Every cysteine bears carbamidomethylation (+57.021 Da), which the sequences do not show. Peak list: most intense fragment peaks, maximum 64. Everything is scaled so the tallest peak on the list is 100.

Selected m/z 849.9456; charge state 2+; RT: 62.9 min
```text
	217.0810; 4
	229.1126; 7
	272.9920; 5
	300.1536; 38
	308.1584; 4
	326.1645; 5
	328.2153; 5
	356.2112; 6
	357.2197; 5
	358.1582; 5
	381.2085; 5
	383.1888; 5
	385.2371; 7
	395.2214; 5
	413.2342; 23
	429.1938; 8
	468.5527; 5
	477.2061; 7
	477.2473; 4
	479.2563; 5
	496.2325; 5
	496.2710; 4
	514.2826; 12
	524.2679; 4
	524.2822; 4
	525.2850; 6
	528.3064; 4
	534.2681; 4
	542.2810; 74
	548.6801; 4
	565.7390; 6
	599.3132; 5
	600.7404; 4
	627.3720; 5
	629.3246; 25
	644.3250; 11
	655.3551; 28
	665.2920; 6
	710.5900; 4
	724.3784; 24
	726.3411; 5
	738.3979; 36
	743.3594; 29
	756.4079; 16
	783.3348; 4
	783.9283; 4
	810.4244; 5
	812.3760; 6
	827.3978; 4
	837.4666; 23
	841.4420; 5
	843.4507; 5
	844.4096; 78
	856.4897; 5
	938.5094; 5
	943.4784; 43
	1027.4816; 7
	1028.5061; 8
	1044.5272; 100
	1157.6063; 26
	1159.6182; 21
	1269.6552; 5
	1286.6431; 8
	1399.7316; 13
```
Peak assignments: 229.1126 -> b2 | 300.1536 -> b3 | 395.2214 -> b4-H2O | 413.2342 -> b4 | 514.2826 -> a5 | 524.2679 -> b5-H2O | 524.2822 -> y5-H2O | 542.2810 -> b5 | 629.3246 -> y6 | 655.3551 -> b6 | 726.3411 -> y7-NH3 | 738.3979 -> b7-H2O | 743.3594 -> y7 | 756.4079 -> b7 | 783.9283 -> y15-NH3 2+ | 827.3978 -> y8-NH3 | 837.4666 -> b8-H2O | 841.4420 -> prec-NH3 2+ | 844.4096 -> y8 | 938.5094 -> b9-H2O | 943.4784 -> y9 | 1027.4816 -> y10-NH3 | 1044.5272 -> y10 | 1157.6063 -> b11 | 1269.6552 -> y12-NH3 | 1286.6431 -> y12 | 1399.7316 -> y13
Best match: DIALEITVTNSPSNPK
Certainty: 99%
Calculated monoisotopic mass: 1697.8836 Da | Explained intensity: 73% | Bonds covered: 10 of 15 | From protein: Integrin alpha-6 (ITGA6, E1BFQ6)

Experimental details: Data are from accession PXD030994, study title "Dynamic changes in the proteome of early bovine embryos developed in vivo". The sample material stems from Bos taurus. Conditions of this sample: strain: Holstein (donor dams); material: pooled embryos; setting: developed in vivo; time: blastocyst. The digestion used trypsin. Source instrument: timsTOF Pro.